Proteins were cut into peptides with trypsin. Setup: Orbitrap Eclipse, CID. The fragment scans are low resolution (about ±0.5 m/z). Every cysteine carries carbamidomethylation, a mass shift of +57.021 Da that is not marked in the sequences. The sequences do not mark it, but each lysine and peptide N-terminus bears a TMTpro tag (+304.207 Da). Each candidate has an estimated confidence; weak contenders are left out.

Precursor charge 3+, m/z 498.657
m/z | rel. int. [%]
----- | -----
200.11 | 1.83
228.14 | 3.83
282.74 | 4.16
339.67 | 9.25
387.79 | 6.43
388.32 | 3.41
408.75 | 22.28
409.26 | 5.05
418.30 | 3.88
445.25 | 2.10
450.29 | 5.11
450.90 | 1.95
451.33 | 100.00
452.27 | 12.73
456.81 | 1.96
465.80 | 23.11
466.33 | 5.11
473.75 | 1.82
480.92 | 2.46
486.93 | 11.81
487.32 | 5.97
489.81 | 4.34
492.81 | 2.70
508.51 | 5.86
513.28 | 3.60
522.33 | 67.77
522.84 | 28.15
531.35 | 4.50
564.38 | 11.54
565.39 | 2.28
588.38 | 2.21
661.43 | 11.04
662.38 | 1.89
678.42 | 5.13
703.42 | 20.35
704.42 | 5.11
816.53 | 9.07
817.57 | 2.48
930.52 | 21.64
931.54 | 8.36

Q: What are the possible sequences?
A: LLGDLNIK [99%]

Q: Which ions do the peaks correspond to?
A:
mz,ion
282.74,y2^2
339.67,y3^2
408.75,b5^2
418.30,b1
451.33,y1
452.27,y1 iso1
465.80,b6^2
522.33,b7^2
531.35,b2
564.38,y2
565.39,y2 iso1
588.38,b3
661.43,y3-NH3
662.38,y3-NH3 iso1
678.42,y3
703.42,b4
704.42,b4 iso1
816.53,b5
817.57,b5 iso1
930.52,b6
931.54,b6 iso1

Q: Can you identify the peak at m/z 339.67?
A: The peak at m/z 339.67 is the ion y3^2, which here means the last 3 residues (NIK), charge 2+.